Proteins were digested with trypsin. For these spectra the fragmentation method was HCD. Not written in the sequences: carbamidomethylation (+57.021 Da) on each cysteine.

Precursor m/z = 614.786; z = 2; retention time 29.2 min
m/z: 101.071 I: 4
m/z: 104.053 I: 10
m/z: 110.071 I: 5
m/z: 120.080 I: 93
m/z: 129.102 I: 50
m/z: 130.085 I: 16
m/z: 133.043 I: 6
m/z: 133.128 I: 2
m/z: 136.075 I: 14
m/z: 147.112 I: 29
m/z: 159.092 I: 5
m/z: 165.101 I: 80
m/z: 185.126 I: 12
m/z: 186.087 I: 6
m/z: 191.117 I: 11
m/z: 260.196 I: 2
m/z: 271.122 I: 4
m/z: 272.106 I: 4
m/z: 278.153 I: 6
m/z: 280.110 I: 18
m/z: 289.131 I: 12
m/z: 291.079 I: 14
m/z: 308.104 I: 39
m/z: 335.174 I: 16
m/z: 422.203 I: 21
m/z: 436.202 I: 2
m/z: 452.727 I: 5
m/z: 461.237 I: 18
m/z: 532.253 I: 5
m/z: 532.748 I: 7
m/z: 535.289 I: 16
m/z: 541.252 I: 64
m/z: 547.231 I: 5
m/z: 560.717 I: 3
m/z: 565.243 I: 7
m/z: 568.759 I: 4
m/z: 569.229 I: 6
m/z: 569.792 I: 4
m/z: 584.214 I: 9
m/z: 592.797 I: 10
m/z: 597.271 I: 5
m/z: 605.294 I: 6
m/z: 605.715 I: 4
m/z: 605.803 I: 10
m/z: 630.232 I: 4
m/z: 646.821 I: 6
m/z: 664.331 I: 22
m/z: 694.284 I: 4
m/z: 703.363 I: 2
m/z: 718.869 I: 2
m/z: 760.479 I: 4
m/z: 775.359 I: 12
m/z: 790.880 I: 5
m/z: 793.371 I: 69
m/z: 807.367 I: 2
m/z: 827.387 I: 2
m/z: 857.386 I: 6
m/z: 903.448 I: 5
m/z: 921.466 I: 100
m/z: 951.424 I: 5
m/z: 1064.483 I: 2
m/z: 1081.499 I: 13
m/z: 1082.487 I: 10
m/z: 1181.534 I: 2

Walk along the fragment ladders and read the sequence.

Since the precursor at m/z 614.786 has charge 2+, its neutral mass is 1227.557 Da.

Reading the y ions from the C-terminus, with water plus a proton (19.018) as the start:
y1 147.112: +128.094 = K
y2 278.153: +131.041 = M
y3 335.174: +57.021 = G
y4 422.203: +87.029 = S
y5 535.289: +113.086 = L/I
y6 664.331: +129.042 = E
y7 793.371: +129.040 = E
y8 921.466: +128.095 = K
y9 1081.499: +160.033 = C(+57.02)
Difference between MH+ and the last y ion: 147.07 = F

b ions read from the N-terminal end; the starting point is a proton (1.007):
b2 308.104: +307.097 = tentatively C(+57.02) + F, order unknown
b3 436.202: +128.098 = K
b4 565.243: +129.041 = E
b5 694.284: +129.041 = E
b6 807.367: +113.083 = L/I
b8 951.424: +144.057 = tentatively G + S, order unknown
MH+ minus water minus the last b ion: 259.13 = tentatively K + M, order unknown

It matches FCKEELSGMK, which is 1227.563 Da by calculation. Note that the steps do not separate L from I.

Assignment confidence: 0.99
Peak annotations: {"M immonium": 104.053, "F immonium": 120.080, "y1-H2O": 129.102, "y1-NH3": 130.085, "C(cam) immonium": 133.043, "y1": 147.112, "y2": 278.153, "a2": 280.110, "internal CK": 289.131, "b2": 308.104, "y3": 335.174, "y4": 422.203, "b3": 436.202, "y8-NH3(2+)": 452.727, "y8(2+)": 461.237, "y9-H2O(2+)": 532.253, "y5": 535.289, "y9(2+)": 541.252, "b4-H2O": 547.231, "b4": 565.243, "y6": 664.331, "b5": 694.284, "y7-H2O": 775.359, "y7": 793.371, "b6": 807.367, "y8-H2O": 903.448, "y8": 921.466, "b8": 951.424, "y9-NH3": 1064.483, "y9": 1081.499}